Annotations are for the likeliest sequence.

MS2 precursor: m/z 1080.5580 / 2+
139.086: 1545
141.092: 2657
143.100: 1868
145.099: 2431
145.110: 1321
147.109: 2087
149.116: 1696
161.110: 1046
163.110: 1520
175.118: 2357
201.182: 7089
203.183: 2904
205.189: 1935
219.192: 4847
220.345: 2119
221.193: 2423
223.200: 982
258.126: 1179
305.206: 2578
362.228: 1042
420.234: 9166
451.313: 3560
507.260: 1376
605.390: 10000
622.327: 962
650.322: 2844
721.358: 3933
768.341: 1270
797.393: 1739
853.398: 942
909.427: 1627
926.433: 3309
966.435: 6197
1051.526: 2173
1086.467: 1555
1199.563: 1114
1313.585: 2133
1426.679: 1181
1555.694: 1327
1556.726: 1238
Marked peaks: y1 +K(itraq8) 451.313; y3 +PG 605.390; b1 +(itraq8)-D 420.234; b3 +TE 650.322; b4 +F 797.393; b5 +E 926.433; b6 +C(cam) 1086.467; b7 +L 1199.563; b8 +N 1313.585; b9 +L 1426.679; b10 +E 1555.694; a3 622.327
Hits:
1. (itraq8)-DTEFEC(cam)LNLEPGK(itraq8) (99%)
Formula: C80[13C]14H150N22[15N]2O31S | Theoretical neutral mass: 2159.1030 Da | Precursor mass error: -0.7 ppm | Share of listed intensity explained: 38% | Cleavages seen: 10 of 12 | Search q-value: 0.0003 | Observed mass: 2159.101 Da

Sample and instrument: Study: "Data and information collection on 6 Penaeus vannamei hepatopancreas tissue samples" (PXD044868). The sample was prepared from Penaeus vannamei. Sample conditions: material: hepatopancreas; treatment: white spot syndrome virus infection; time: 12 h post infection. Proteins were digested with trypsin. Instrument for these spectra: Q Exactive HF.